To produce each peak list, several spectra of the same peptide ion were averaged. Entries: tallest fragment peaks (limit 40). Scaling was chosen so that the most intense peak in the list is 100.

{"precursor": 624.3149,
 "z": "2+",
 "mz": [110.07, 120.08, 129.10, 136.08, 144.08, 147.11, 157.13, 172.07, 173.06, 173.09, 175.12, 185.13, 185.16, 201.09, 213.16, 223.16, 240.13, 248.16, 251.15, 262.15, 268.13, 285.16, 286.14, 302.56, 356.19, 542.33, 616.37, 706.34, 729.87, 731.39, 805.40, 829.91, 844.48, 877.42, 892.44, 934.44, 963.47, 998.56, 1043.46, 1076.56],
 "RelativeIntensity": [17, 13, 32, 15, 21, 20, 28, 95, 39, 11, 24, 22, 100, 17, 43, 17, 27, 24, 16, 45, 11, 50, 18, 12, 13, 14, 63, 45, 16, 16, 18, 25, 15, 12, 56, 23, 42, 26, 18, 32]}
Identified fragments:
  175.12 y1
  262.15 y2
  706.34 y6
  805.40 y7
  892.44 y8
  963.47 y9
  1076.56 y10
  172.07 b1
  285.16 b2
  356.19 b3
  268.13 b2-NH3
  144.08 a1
What it could be:
  (carb)-QLASVTVEDSR - 0.99
Formula: C50H86N16O21
Intensity explained: 39%
Backbone bonds with an ion: 7 of 10
Taxon: Escherichia coli
Stretches of unproven order: T6-D9

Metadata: The biological material was derived from Escherichia coli. For these spectra the fragmentation method was HCD.